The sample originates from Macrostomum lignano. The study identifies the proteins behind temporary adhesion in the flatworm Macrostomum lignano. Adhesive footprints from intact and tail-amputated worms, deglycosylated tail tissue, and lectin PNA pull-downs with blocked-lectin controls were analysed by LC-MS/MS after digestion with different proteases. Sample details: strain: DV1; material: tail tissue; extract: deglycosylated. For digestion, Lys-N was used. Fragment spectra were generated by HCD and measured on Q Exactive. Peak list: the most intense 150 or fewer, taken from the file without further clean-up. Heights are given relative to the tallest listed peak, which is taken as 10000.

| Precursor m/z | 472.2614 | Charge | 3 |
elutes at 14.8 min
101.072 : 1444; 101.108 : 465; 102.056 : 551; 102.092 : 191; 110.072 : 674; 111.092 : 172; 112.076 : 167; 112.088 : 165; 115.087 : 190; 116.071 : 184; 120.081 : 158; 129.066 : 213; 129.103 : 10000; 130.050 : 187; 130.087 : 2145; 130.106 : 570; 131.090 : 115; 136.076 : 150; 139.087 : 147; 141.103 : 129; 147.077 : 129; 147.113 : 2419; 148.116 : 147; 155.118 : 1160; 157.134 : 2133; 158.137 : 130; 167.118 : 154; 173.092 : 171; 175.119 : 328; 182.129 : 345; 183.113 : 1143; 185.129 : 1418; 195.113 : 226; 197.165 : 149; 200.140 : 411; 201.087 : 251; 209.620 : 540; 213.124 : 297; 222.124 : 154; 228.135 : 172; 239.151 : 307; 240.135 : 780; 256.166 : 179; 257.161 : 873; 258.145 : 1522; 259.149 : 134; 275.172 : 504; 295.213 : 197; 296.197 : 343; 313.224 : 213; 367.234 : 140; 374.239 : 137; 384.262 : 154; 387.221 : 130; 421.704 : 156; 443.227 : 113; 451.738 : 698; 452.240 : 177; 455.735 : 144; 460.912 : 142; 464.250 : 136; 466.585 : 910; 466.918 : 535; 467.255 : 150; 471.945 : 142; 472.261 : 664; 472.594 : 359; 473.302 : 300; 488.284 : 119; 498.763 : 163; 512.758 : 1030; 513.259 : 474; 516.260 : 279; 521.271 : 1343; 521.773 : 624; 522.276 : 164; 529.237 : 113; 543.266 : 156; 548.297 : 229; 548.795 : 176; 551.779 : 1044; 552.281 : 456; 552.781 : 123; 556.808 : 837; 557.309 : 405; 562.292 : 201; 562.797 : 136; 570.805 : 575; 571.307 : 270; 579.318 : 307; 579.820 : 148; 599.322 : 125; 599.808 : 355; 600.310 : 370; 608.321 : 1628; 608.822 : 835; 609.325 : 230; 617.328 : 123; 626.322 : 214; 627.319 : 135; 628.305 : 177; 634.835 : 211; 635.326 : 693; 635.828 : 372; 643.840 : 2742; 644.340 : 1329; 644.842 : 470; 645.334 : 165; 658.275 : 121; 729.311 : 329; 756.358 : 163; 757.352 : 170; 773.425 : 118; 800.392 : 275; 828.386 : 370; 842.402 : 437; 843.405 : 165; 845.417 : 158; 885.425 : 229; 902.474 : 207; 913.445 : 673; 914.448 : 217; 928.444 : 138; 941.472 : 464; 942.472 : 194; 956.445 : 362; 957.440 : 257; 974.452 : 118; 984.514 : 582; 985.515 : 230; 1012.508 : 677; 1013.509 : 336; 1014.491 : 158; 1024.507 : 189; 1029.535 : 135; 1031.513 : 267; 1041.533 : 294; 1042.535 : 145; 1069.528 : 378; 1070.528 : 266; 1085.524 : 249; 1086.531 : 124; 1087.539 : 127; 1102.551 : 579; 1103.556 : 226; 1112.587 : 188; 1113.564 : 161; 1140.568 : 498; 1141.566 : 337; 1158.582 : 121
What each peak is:
101.072  imm. Q
101.108  a1
102.056  imm. E
112.088  imm. R-NH3
129.103  y1-H2O
130.087  y1-NH3
130.106  y1-H2O iso1
131.090  y1-NH3 iso1
147.113  y1
148.116  y1 iso1
157.134  int(AL-CO)
158.137  int(AL-CO) iso1
173.092  int(AE-CO)
182.129  b2-H2O
183.113  b2-NH3
185.129  int(AL)
200.140  b2
201.087  int(AE)
228.135  int(VQ)
256.166  int(ALA)
257.161  y2-H2O
258.145  y2-NH3
259.149  y2-NH3 iso1
275.172  y2
295.213  b3-H2O
296.197  b3-NH3
313.224  b3
367.234  b4-NH3
374.239  y3
384.262  b4
387.221  y6²⁺
443.227  y7-NH3²⁺
451.738  y7²⁺
452.240  y7²⁺ iso1
455.735  b8-NH3²⁺
464.250  b8²⁺
466.585  prec-NH3³⁺
466.918  prec-NH3³⁺ iso1
467.255  prec-NH3³⁺ iso2
472.261  prec³⁺
472.594  prec³⁺ iso1
488.284  y4
512.758  b9-NH3²⁺
513.259  b9-NH3²⁺ iso1
516.260  y8²⁺
521.271  b9²⁺
521.773  b9²⁺ iso1
522.276  b9²⁺ iso2
529.237  int(EREN)
543.266  y9-NH3²⁺
551.779  y9²⁺
552.281  y9²⁺ iso1
552.781  y9²⁺ iso2
562.292  b10-NH3²⁺
562.797  b10-NH3²⁺ iso1
570.805  b10²⁺
571.307  b10²⁺ iso1
599.322  y5-H2O
599.808  y10-NH3²⁺
600.310  y10-NH3²⁺ iso1
608.321  y10²⁺
608.822  y10²⁺ iso1
609.325  y10²⁺ iso2
617.328  y5
626.322  b11-NH3²⁺
634.835  b11²⁺
635.326  y11-NH3²⁺
635.828  y11-NH3²⁺ iso1
643.840  y11²⁺
644.340  y11²⁺ iso1
644.842  y11²⁺ iso2
773.425  y6
902.474  y7
1014.491  y8-NH3
1024.507  b9-NH3
1031.513  y8
1041.533  b9
1042.535  b9 iso1
1085.524  y9-NH3
1086.531  y9-NH3 iso1
1087.539  y9-NH3 iso2
1102.551  y9
1103.556  y9 iso1
Proposed sequence: KALAEERENVQK
Reliability: very high
Elemental formula: C59H103N19O21; Theoretical neutral mass: 1413.7576 Da; Matched intensity: 73%; Cleavages seen: 11 of 11; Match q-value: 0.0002; Observed mass: 1413.762 Da